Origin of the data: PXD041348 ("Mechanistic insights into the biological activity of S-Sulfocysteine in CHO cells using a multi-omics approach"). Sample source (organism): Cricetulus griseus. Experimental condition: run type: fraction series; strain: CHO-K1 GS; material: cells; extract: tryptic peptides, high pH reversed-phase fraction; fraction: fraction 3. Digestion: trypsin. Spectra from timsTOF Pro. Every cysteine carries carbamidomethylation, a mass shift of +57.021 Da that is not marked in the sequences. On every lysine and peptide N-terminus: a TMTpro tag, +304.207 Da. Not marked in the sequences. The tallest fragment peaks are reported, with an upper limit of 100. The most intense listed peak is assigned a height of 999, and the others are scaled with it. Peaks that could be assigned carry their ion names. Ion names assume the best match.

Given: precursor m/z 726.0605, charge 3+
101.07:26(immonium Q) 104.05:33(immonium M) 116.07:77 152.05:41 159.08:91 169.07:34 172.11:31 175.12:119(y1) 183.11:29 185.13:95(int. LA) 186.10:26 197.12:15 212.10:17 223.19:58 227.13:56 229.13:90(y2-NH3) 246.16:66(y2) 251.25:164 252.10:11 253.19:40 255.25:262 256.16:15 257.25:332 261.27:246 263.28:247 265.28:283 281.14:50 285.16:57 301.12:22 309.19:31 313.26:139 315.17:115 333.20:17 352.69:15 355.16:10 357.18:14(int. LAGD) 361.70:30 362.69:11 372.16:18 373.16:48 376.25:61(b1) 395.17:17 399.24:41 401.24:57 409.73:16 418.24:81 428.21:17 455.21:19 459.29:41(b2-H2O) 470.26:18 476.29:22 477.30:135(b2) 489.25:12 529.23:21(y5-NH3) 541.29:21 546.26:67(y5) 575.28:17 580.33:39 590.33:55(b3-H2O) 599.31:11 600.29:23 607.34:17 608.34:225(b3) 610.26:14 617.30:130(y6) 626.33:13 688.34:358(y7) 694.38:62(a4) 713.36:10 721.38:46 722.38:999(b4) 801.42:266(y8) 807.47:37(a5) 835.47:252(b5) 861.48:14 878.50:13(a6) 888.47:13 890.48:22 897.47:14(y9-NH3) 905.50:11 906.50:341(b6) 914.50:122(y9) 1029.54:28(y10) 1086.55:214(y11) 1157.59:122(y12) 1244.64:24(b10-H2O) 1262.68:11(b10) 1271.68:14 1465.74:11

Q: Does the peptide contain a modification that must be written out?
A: No, nothing to report.

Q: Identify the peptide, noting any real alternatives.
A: ATMNLALAGDILAAGQDAR
Confidence: 0.99